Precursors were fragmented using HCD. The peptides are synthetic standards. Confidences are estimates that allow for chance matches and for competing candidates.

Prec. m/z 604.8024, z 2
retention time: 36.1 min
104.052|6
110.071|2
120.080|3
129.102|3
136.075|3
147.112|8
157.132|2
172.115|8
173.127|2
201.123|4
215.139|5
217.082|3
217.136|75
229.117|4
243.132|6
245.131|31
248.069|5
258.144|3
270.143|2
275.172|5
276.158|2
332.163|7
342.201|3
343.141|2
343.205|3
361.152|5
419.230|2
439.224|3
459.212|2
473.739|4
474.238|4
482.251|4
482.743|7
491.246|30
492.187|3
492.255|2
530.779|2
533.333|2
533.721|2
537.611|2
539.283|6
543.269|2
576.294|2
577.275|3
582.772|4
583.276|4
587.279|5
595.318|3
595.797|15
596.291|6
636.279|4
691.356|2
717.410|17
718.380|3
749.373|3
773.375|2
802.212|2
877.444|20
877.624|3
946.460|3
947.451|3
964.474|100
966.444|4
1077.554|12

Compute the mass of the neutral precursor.
Multiplying (m/z − 1.00728) by 2 gives a neutral mass of 1207.590 Da.

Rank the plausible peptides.
- MLSC(+57.02)LISEQK | very high, 99%

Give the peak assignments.
immonium M: 104.052
y1-H2O: 129.102
y1: 147.112
int LS-CO: 173.127
int LS: 201.123
int SE: 217.082
a2: 217.136
b2: 245.131
int SC(+57.02): 248.069
y2-NH3: 258.144
y2: 275.172
b3: 332.163
int LSC(+57.02)-H2O: 343.141
int LSC(+57.02): 361.152
y7 2+: 439.224
y8-H2O 2+: 473.739
int LSC(+57.02)L: 474.238
y8 2+: 482.743
y4: 491.246
y9 2+: 539.283
prec-H2O 2+: 595.797
prec-NH3 2+: 596.291
y6: 717.410
y7: 877.444
y8-H2O: 946.460
y8-NH3: 947.451
y8: 964.474
y9: 1077.554

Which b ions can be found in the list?
b2 and b3.

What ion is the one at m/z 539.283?
m/z 539.283 is due to y9 2+, that is, the last 9 residues (LSCLISEQK), charge 2+.

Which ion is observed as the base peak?
The m/z 964.474 peak is y8, meaning the last 8 residues (SCLISEQK), charge 1+.